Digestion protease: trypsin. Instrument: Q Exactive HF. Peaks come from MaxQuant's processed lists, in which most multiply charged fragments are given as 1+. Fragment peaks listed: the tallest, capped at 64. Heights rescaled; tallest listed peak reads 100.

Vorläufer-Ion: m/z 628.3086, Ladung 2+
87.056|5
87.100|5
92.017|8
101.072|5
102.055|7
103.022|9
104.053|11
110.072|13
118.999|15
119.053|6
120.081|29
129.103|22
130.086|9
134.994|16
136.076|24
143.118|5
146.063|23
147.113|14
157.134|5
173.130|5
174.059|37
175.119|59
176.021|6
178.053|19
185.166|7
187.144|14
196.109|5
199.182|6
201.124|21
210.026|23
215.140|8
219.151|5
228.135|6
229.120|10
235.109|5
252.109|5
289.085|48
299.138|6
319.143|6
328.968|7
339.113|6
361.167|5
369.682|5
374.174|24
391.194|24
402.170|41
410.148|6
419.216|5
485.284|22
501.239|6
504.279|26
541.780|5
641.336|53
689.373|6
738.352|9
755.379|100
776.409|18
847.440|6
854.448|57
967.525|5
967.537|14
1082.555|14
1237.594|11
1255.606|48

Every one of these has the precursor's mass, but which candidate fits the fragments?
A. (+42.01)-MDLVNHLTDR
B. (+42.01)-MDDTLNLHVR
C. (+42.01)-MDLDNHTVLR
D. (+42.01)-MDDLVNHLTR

(+42.01)-MDLVNHLTDR, choice A. Matched b and y ion counts: 13 for A, 6 for B, 8 for C and 6 for D.

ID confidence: 99%
Assigned peaks: y6 (755.379), y1 (175.119), y7 (854.448), y5 (641.336), parent (1255.606), b2 (289.085), b3 (402.170), b1 (174.059), y4 (504.279), a3 (374.174), y3 (391.194), a1 (146.063), internal DL-CO (201.124), internal LT-CO (187.144), y9 (1082.555), y8 (967.537), imm H (110.072), imm M (104.053), internal DL (229.120), y6-NH3 (738.352), internal LT (215.140), b4 (501.239), imm N (87.056), y7-NH3²⁺ (419.216), y9²⁺ (541.780), internal NH (252.109), y6-NH3²⁺ (369.682)